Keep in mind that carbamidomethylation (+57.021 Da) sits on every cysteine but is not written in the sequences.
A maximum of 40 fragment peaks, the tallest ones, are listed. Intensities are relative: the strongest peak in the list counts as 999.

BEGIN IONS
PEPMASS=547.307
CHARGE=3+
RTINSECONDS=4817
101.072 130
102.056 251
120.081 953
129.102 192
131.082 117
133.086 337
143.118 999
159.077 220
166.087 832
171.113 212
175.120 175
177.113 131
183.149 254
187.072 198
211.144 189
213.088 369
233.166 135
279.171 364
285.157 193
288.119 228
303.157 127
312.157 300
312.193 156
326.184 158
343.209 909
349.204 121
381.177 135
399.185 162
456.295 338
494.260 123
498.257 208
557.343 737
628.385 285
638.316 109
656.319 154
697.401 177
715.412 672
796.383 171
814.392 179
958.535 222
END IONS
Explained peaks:
| m/z | ion |
|---|---|
| 175.120 | y1 +R |
| 343.209 | y3 +PA |
| 456.295 | y4 +L |
| 557.343 | y5 +T |
| 628.385 | y6 +A |
| 715.412 | y7 +S |
| 958.535 | y10 +SGV |
| 171.113 | b2 +GI |
| 326.184 | y3-NH3 |
| 697.401 | y7-H2O |
| 349.204 | y7-H2O²⁺ |
| 143.118 | a2 |
| 131.082 | int(SA-CO) |
| 159.077 | int(SA) |
| 183.149 | int(IP-CO) |
| 211.144 | int(IP) |
| 213.088 | int(PD) |
| 312.157 | int(PDV) |
| 312.193 | int(TLP) |
Best candidate: GIPDVSISGVSATLPAR (confidence 99%)
Modified residues: none; Matched intensity: 55%; Bond coverage: 8 of 16; Precursor neutral mass: 1638.899 Da; Residues whose order the peaks leave open: G1-I2, P3-I7, S8-V10, P15-A16

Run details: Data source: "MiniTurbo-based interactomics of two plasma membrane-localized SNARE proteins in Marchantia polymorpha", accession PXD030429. The sample was prepared from Marchantia polymorpha. The digest was prepared with trypsin. Spectra were recorded on Q Exactive using HCD fragmentation.